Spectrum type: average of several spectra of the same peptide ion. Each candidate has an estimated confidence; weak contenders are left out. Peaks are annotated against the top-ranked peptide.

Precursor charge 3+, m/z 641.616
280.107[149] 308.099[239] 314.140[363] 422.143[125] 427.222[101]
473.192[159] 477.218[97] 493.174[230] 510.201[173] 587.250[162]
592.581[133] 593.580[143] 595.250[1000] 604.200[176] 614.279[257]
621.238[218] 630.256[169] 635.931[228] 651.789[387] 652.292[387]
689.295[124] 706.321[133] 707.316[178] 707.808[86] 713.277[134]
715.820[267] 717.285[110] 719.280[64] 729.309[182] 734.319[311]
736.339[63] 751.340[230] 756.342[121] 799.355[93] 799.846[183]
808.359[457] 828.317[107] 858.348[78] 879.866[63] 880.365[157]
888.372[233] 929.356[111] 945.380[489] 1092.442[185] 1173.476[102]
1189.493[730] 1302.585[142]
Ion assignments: y4 at 477.218; y5 at 614.279; y6 at 729.309; y7 at 858.348; y8 at 945.380; y8^2 at 473.192; y9 at 1092.442; y10 at 1189.493; y10^2 at 595.250; y11 at 1302.585; y11^2 at 651.789; y12^2 at 715.820; y13^2 at 751.340; y14^2 at 808.359; y15^2 at 888.372; y15^3 at 592.581; b2 at 308.099; b3 at 422.143; b4 at 493.174; b5 at 621.238; b6 at 734.319; y12-NH3^2 at 707.316; y14-H2O^2 at 799.355; y14-NH3^2 at 799.846; b5-NH3 at 604.200; b6-NH3 at 717.285; a2 at 280.107; a6 at 706.321; precursor-NH3^3 at 635.931; internal NAQ at 314.140; internal NAQL at 427.222; internal PFSEDH at 713.277; y11^2 isotope at 652.292; y12-NH3^2 isotope at 707.808
Call: FC[Carbamidomethyl]NAQLPFSEDHDTNK (0.99)
Modified residues: carbamidomethylation on C2
Elemental formula: C82H119N23O29S
Bonds covered: 12 of 15
Stretches of unproven order: D13-K16

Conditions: The biological source of the sample is Zea mays. Peptides were fragmented with CID.